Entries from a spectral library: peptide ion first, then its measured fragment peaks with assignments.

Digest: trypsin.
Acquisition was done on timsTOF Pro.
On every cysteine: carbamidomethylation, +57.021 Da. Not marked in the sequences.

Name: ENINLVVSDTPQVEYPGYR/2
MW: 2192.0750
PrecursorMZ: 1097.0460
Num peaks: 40
244.090 3 b2
357.176 4 b3
395.202 3 y3
453.206 2 b4-H2O
471.218 13 b4
492.256 36 y4
553.259 3
556.307 3 a5
566.292 18 b5-H2O
567.277 4 b5-NH3
570.277 4
584.302 27 b5
655.321 29 y5
655.373 6 a6
665.365 5 b6-H2O
666.345 20 b6-NH3
669.365 4
683.371 46 b6
748.388 3
765.412 8 b7-NH3
766.435 4
782.439 36 b7
784.358 14 y6
785.388 4
869.471 8 b8
883.430 8 y7
918.973 3
984.491 5 b9
1085.542 24 b10
1108.541 27 y9
1324.615 4 y11
1411.651 25 y12
1510.718 14 y13
1538.776 3 b14
1609.784 4 y14
1950.017 4
2175.058 19
2191.981 37
2193.080 100 parent
3291.938 8
Confidence: high, 99%

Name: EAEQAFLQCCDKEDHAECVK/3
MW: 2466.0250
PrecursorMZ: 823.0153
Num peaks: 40
312.117 2 b3-H2O
329.143 2 int. AEQ
440.175 3 b4-H2O
458.192 3 b4
511.214 11 b5-H2O
529.226 10 b5
558.259 3 y9^2
606.294 2 y5
658.281 7 b6-H2O
676.292 5 b6
743.349 5 y6
744.976 3
750.651 7
825.431 4
858.371 3 y7
902.366 2
1390.577 4 y11
1550.605 11 y12
1558.653 6
1660.645 8 y13-H2O
1678.664 20 y13
1791.741 29 y14
1921.792 3 y15-NH3
1938.812 40 y15
1991.826 5 y16-H2O
2009.851 46 y16
2009.862 3
2119.892 12 y17-H2O
2120.890 21 y17-NH3
2122.882 5
2137.907 31 y17
2248.937 12 y18-H2O
2251.953 4
2266.955 23 y18
2319.953 2
2337.990 8 y19
2340.989 2
2432.000 12
2449.018 56
2467.031 100 parent
Confidence: high, 99%